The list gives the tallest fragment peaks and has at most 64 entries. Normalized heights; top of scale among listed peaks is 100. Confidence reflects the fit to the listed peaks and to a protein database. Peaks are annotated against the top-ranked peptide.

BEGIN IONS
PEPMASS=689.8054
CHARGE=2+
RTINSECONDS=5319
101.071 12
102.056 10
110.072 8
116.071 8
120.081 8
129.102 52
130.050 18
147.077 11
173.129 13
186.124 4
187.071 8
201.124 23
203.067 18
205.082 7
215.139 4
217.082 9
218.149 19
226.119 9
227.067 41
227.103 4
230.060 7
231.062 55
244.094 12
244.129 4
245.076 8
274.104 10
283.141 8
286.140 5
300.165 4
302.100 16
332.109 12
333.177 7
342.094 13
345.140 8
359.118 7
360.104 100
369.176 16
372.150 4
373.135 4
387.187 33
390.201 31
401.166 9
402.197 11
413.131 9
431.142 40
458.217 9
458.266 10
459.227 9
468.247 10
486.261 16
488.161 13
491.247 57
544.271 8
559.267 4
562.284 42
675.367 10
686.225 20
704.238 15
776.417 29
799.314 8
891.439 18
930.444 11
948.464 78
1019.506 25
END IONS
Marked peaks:
y2 218.149
y3 333.177
y4 390.201
y5 491.247
y6 562.284
y7 675.367
y8 776.417
y9 891.439
y10 948.464
y11 1019.506
b1 130.050
b2 245.076
b3 360.104
b4 431.142
b5 488.161
b7 704.238
y2-NH3 201.124
y6-H2O 544.271
y10-H2O 930.444
b2-H2O 227.067
b3-H2O 342.094
b4-H2O 413.131
b7-H2O 686.225
b8-H2O 799.314
a1 102.056
a2 217.082
a3 332.109
DA internal 187.071
DD-CO internal 203.067
TL internal 215.139
DD internal 231.062
DAG internal 244.094
DK internal 244.129
GDT internal 274.104
DDA internal 302.100
AGDT internal 345.140
DDAG internal 359.118
GDTL internal 387.187
TGDK internal 402.197
Assignment: [+42.0106]-SDDAGDTLATGDKA - 0.99
Chemical formula: C54H87N15O27 | Cleavages seen: 12 of 13 | From protein: Protein NOXP20 (FAM114A1, Q8IWE2) | Residues: 2-15 | Species: Homo sapiens

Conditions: The sample is from Homo sapiens. Experimental condition: material: glioblastoma cell line cells. The experiment used HCD for fragmentation.